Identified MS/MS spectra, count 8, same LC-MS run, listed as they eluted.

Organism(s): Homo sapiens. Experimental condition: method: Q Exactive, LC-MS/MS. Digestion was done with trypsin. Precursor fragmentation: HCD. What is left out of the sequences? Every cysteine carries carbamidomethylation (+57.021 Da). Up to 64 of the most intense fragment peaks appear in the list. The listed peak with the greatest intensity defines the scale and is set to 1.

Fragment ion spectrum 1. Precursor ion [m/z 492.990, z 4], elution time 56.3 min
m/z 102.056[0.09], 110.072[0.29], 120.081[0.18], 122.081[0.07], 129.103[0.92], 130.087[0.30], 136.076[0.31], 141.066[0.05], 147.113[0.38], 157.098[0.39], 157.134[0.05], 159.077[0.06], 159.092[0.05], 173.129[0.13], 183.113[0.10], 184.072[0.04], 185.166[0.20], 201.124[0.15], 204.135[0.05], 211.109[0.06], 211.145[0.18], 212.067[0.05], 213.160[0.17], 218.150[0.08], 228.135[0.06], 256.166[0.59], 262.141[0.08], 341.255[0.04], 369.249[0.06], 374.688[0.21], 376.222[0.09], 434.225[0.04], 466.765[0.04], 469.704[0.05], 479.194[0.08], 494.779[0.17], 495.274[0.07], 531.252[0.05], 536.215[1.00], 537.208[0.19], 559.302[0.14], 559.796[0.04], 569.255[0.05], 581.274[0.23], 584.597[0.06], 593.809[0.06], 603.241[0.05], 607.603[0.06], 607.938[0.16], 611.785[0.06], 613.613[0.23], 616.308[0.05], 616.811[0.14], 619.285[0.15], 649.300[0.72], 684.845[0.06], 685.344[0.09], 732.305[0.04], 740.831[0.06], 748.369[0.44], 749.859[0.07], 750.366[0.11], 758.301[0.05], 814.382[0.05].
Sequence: LNNEEHN[Deamidated]ELREVDGTAK (prob. 98%)
Bond coverage: 11 of 16 | Observed mass: 1967.931 Da
Labelled peaks:
102.056: imm(E)
110.072: imm(H)
129.103: y1-H2O+
130.087: y1-NH3+
147.113: y1+
201.124: y2-NH3+
211.109: b2-NH3+
218.150: y2+
228.135: b2+
376.222: y4+
494.779: y9++
559.302: y10++
581.274: y15+++
584.597: b15+++
616.811: y11++
619.285: y16+++
685.344: y12++
749.859: y13++
750.366: y13++ isotope
814.382: y14++

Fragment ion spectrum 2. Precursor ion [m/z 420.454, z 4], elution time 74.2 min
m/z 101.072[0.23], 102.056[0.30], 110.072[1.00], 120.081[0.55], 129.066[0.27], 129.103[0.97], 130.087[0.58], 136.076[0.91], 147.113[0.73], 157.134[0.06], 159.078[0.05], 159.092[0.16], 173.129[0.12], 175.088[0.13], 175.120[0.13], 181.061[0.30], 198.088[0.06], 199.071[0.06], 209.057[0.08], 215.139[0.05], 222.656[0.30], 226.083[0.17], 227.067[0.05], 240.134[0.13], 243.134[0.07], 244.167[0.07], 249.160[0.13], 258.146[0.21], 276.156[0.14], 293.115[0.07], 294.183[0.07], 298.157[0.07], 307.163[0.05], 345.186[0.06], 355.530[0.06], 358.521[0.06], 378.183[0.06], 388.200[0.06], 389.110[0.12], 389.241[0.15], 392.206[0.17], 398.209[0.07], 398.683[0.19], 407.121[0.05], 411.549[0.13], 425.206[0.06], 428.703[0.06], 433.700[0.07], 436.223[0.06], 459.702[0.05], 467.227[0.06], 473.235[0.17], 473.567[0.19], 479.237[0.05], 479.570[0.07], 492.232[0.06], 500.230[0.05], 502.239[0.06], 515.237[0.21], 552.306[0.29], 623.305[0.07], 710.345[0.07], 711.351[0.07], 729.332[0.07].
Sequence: ENENERFAHYLEK (prob. 99%)
Bond coverage: 8 of 12 | Observed mass: 1677.787 Da
Labelled peaks:
102.056: a1+
110.072: imm(H)
120.081: imm(F)
129.103: y1-H2O+
130.087: y1-NH3+
136.076: imm(Y)
147.113: y1+
215.139: LE-CO internal
226.083: b2-H2O+
227.067: b2-NH3+
243.134: LE internal
258.146: y2-H2O+
276.156: y2+
345.186: y5++
389.241: y3+
398.209: y9+++
436.223: y10+++
479.237: y11+++
479.570: y11+++ isotope
552.306: y4+

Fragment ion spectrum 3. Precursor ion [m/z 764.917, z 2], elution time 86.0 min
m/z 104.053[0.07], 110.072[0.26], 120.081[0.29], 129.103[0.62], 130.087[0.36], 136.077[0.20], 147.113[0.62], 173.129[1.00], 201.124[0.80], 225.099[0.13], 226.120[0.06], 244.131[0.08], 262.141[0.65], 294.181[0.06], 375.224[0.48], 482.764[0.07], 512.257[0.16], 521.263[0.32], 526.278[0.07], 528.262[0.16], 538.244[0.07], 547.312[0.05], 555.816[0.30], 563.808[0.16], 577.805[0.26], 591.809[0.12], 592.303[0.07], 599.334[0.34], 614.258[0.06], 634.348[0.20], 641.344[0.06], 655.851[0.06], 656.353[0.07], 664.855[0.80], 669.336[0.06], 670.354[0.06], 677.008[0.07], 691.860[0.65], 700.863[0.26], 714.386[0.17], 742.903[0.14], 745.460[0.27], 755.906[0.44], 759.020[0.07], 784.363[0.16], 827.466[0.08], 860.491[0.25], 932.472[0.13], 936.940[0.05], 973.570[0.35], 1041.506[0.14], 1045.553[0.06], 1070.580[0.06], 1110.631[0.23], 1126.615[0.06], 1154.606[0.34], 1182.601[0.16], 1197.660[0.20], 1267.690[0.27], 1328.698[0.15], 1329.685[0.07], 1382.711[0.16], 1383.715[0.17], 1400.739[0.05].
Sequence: TVMSHLDRTILDK (prob. 99%)
Bond coverage: 11 of 12 | Observed mass: 1527.819 Da
Labelled peaks:
104.053: imm(M)
110.072: imm(H)
129.103: y1-H2O+
130.087: y1-NH3+
147.113: y1+
173.129: a2+
201.124: b2+
225.099: SH internal
244.131: y2-H2O+
262.141: y2+
375.224: y3+
512.257: b9-H2O++
521.263: b9++
538.244: b5-H2O+
547.312: y9-NH3++
555.816: y9++
577.805: b10++
599.334: y10++
634.348: b11++
641.344: a6+
655.851: y11-H2O++
656.353: y11-H2O++ isotope
664.855: y11++
669.336: b6+
691.860: b12++
714.386: y12++
745.460: y6+
755.906: prec-H2O++
784.363: b7+
860.491: y7+
973.570: y8+
1041.506: b9+
1110.631: y9+
1154.606: b10+
1197.660: y10+
1267.690: b11+
1328.698: y11+
1382.711: b12+
1383.715: b12+ isotope

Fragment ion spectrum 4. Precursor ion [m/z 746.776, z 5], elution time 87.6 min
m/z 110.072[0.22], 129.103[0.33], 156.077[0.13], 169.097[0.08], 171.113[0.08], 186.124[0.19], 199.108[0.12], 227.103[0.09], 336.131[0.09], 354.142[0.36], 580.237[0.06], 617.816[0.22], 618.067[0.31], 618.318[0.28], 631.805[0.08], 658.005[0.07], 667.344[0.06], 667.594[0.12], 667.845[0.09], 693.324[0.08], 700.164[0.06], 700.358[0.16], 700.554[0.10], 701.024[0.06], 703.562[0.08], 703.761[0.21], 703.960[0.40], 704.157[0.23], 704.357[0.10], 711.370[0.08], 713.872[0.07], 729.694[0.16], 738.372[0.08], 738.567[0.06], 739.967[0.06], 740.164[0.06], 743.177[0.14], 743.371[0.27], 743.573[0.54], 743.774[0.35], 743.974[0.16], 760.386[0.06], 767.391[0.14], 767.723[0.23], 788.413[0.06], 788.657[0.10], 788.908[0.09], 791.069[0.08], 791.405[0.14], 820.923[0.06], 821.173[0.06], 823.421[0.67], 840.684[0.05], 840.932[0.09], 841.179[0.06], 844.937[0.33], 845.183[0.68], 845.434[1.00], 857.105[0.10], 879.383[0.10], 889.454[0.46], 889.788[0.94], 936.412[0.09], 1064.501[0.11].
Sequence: TDHPEIGEGKPTPALSEEASSSSIRERPPEEVAAR (prob. 90%)
Bond coverage: 12 of 34 | Observed mass: 3728.844 Da
Labelled peaks:
110.072: imm(H)
336.131: b3-H2O+
354.142: b3+
580.237: b5+
631.805: b12++
693.324: b6+
703.562: y33^5
703.761: y33^5 isotope
703.960: y33^5 2nd isotope
704.157: y33^5 3rd isotope
729.694: y20+++
743.177: prec-H2O^5
743.371: prec-NH3^5
743.573: prec-NH3^5 isotope
743.774: prec-NH3^5 2nd isotope
743.974: prec-NH3^5 3rd isotope
767.391: y21+++
767.723: y21+++ isotope
791.069: y22+++
791.405: y22+++ isotope
823.421: y23+++
857.105: y24+++
879.383: b8+
889.454: y25+++
889.788: y25+++ isotope
936.412: b9+
1064.501: b10+

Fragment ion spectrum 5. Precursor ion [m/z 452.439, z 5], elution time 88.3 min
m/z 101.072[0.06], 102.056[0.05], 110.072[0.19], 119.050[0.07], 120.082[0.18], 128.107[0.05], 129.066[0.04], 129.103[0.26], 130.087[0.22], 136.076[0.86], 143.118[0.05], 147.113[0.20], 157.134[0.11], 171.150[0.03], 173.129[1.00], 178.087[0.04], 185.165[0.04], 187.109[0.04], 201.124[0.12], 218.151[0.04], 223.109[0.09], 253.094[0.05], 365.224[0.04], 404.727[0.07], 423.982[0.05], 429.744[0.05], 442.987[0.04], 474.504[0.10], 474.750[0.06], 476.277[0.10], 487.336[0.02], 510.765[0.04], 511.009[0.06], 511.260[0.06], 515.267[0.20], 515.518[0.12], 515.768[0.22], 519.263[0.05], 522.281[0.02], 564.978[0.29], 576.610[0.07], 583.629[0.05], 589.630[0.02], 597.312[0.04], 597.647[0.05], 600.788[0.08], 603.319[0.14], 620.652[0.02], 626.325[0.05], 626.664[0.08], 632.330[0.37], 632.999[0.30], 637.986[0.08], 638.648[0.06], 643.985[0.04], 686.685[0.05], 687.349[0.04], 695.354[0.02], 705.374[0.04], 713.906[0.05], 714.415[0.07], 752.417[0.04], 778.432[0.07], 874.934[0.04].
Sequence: SLYSDHELRALDENQRLAK (prob. 99%)
Bond coverage: 11 of 18 | Observed mass: 2257.159 Da
Labelled peaks:
101.072: imm(Q)
102.056: imm(E)
110.072: imm(H)
129.103: y1-H2O+
130.087: y1-NH3+
136.076: imm(Y)
147.113: y1+
173.129: a2+
201.124: b2+
218.151: y2+
253.094: DH internal
365.224: y6++
429.744: y7++
476.277: y12+++
487.336: y4+
564.978: y14+++
603.319: y15+++
632.330: y16+++
686.685: y17+++
713.906: y12++
778.432: y13++

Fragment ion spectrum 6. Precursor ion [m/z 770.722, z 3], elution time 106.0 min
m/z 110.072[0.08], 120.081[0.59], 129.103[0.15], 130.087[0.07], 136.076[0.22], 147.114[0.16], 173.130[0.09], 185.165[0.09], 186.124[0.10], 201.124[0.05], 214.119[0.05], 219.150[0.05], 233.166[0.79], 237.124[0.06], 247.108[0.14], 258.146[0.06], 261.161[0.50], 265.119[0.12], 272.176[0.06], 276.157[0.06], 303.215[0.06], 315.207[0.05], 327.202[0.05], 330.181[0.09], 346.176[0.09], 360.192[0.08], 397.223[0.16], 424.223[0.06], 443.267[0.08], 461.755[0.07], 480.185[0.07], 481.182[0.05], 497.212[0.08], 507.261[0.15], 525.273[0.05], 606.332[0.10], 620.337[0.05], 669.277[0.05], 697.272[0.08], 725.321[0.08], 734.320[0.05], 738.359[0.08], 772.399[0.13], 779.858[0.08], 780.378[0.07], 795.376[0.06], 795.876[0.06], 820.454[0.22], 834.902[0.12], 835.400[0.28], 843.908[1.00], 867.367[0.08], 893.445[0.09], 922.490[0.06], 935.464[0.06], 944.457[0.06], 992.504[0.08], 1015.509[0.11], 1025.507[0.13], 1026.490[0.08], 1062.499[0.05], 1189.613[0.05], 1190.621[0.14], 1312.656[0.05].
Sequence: FLYTVPNGNNPTGN[Deamidated]SLTSERK (prob. 95%)
Bond coverage: 12 of 20 | Observed mass: 2309.144 Da
Labelled peaks:
120.081: imm(F)
129.103: y1-H2O+
130.087: y1-NH3+
136.076: imm(Y)
147.114: y1+
173.130: TV-CO internal
201.124: TV internal
233.166: a2+
237.124: YT-CO internal
247.108: YT-H2O internal
261.161: b2+
265.119: YT internal
303.215: y2+
424.223: b3+
497.212: PNGNN internal
507.261: b4-H2O+
525.273: b4+
606.332: b5-H2O+
620.337: y5+
738.359: y14++
795.376: y15++
795.876: y15++ isotope
820.454: y7+
834.902: y16-H2O++
835.400: y16-NH3++
843.908: y16++
893.445: y17++
992.504: y9+
1025.507: y19++
1190.621: y11+

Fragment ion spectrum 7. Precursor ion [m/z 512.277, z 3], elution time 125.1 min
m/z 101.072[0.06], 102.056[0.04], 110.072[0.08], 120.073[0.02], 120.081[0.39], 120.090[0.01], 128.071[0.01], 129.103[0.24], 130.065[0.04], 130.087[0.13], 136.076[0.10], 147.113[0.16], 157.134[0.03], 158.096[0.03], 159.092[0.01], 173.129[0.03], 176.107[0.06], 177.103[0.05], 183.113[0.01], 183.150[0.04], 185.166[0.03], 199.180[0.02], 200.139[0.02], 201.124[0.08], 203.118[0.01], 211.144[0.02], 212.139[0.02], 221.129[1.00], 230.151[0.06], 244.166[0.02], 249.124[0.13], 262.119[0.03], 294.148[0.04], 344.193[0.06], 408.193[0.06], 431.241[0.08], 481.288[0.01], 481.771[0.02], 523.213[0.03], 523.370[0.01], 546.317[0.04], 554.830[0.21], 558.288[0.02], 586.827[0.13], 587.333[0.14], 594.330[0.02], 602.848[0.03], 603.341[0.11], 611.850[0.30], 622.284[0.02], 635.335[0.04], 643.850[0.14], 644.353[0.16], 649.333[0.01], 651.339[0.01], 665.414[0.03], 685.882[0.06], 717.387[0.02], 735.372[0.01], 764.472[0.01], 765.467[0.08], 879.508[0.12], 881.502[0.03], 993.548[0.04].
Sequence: TFNPIRAIVDNM[Oxidation]K (prob. 99%)
Bond coverage: 9 of 12 | Observed mass: 1533.809 Da
Labelled peaks:
120.081: imm(F)
129.103: y1-H2O+
130.087: y1-NH3+
147.113: y1+
183.150: PI-CO internal
211.144: PI internal
221.129: a2+
230.151: y2-CH4SO+
249.124: b2+
262.119: FN internal
294.148: y2+
344.193: y3-CH4SO+
408.193: y3+
481.288: NPIR internal
523.213: y4+
554.830: y10-CH4SO++
558.288: y5-CH4SO+
586.827: y10++
587.333: y10++ isotope
611.850: y11-CH4SO++
622.284: y5+
635.335: y11-NH3++
643.850: y11++
644.353: y11++ isotope
717.387: y12++
735.372: y6+

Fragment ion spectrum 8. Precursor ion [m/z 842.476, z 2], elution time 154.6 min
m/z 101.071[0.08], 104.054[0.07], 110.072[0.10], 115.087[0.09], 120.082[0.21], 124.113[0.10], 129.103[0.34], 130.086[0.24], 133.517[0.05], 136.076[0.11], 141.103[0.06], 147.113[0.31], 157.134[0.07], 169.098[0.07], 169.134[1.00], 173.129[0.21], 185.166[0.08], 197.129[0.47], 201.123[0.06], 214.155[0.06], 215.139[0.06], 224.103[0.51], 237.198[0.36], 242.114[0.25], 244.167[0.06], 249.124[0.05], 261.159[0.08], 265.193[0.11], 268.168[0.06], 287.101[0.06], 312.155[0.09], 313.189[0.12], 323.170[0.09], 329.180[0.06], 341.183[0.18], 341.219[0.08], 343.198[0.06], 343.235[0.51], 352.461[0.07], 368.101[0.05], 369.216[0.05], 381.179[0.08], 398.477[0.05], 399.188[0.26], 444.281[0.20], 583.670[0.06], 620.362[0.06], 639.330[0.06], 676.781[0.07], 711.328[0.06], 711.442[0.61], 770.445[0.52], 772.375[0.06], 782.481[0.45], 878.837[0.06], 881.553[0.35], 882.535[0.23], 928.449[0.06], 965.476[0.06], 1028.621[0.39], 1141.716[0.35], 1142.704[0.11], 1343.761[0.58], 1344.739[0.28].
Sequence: GSPVN[Deamidated]SLFVAPAVTPVK (prob. 99%)
Bond coverage: 11 of 16 | Observed mass: 1682.937 Da
Labelled peaks:
120.082: imm(F)
129.103: y1-H2O+
130.086: y1-NH3+
141.103: AP-CO internal
147.113: y1+
169.098: AP internal
169.134: PV-CO internal
173.129: SL-CO internal
197.129: PV internal
201.123: SL internal
224.103: b3-H2O+
242.114: b3+
261.159: LF internal
268.168: VAP internal
312.155: PVN[Deamidated] internal
313.189: a4+
323.170: b4-H2O+
341.183: b4+
343.235: y3+
369.216: PAVT internal
399.188: SPVN[Deamidated] internal
444.281: y4+
711.442: y7+
770.445: y15++
782.481: y8+
881.553: y9+
1028.621: y10+
1141.716: y11+
1343.761: y13+